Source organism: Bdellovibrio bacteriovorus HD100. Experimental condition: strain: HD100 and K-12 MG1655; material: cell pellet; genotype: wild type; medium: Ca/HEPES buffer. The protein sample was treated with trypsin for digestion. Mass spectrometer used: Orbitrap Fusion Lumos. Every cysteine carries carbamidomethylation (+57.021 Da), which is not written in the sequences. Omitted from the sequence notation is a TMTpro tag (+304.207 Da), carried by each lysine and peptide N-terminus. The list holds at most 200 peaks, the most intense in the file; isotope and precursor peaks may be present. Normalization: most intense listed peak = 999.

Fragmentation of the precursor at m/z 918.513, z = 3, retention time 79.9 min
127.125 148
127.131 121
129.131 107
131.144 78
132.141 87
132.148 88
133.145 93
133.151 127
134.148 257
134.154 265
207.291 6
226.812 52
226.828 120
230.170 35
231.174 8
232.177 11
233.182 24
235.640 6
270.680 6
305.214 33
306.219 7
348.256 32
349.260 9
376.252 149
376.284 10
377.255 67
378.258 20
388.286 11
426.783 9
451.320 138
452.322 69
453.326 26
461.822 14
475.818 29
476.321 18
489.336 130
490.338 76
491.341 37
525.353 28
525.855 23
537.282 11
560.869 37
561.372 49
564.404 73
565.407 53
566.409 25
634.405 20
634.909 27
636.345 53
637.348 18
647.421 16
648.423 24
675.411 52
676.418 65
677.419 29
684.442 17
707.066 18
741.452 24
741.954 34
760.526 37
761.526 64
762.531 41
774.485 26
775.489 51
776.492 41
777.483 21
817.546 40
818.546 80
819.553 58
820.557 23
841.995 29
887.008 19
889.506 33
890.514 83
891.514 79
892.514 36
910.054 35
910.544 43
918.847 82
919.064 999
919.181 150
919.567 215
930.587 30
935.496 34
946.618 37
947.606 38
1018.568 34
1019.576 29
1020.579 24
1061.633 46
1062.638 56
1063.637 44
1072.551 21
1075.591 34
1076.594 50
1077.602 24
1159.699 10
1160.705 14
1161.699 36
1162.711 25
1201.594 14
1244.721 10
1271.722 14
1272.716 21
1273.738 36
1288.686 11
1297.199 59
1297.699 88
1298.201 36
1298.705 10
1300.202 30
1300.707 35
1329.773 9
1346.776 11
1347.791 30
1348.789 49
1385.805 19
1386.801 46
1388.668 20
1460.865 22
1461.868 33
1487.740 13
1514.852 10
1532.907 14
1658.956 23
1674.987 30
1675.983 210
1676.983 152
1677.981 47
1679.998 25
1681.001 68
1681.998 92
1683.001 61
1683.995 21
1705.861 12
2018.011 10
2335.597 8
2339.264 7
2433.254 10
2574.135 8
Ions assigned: 127.13 = tag reporter, 127.13 = tag reporter, 129.13 = tag reporter, 131.14 = tag reporter, 132.14 = tag reporter, 132.15 = tag reporter, 133.15 = tag reporter, 133.15 = tag reporter, 134.15 = tag reporter, 134.15 = tag reporter, 305.21 = cleaved tag, 306.22 = cleaved tag iso1, 475.82 = b4++, 476.32 = b4++ iso1, 525.35 = b5++, 525.86 = b5++ iso1, 560.87 = b6++, 561.37 = b6++ iso1, 634.41 = b7++, 634.91 = b7++ iso1, 636.35 = y5, 637.35 = y5 iso1, 741.45 = b9++, 741.95 = b9++ iso1, 935.50 = y8, 1072.55 = y9, 1201.59 = y10, 1682.00 = b11, 1683.00 = b11 iso1, 1684.00 = b11 iso2
Candidate: KGGVVAFVDAEHALDINYAR
How sure: high, 90%
Modified residues: only the fixed ones
Calculated mass: 2752.5157 Da
Matched intensity: 27%
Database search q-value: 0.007
From protein: Protein RecA (recA, P62212)
Position in protein: 96-115
Organism: Bdellovibrio bacteriovorus
Residues the ladder does not order: K1-V4, V8-D9, A13-D15, I16-R20
Further peaks fit a co-eluting peptide: AIWVDQGPVLK (2+), giving 451.32 = y1, 489.34 = b2, 564.40 = y2, 675.41 = b3, 760.53 = y4, 774.49 = b4, 817.55 = y5, 889.51 = b5, 1159.70 = y8